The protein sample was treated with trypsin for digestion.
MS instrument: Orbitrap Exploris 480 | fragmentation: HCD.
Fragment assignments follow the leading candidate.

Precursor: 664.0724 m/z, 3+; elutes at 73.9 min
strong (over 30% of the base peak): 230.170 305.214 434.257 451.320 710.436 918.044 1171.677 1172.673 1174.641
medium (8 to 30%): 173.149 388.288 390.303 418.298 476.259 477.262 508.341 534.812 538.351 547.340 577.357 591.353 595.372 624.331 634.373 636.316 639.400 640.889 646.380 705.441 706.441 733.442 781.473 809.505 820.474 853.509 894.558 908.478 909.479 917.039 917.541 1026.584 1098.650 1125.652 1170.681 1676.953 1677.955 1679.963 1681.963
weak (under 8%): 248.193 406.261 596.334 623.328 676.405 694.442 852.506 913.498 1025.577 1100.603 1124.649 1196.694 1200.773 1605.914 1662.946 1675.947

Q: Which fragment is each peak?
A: y1 451.32, y2 538.35, y3 639.40, y4 710.44, y5 809.51, b1 434.26, b3 636.32, b4 2+ 534.81, b5 2+ 591.35, b6 2+ 640.89, b7 2+ 676.41, a1 406.26, intact tag 305.21

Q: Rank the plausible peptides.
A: [TMTpro]-ESDK[TMTpro]LVATSK[TMTpro]
Confidence in the match: 99%

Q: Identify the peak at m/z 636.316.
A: m/z 636.316: b3, the first 3 residues (ESD), charge 1+.

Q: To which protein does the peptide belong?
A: Sorting nexin-9 (SNX9, Q9Y5X1), residues 519 to 528.

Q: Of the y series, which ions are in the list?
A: y1, y2, y3, y4 and y5.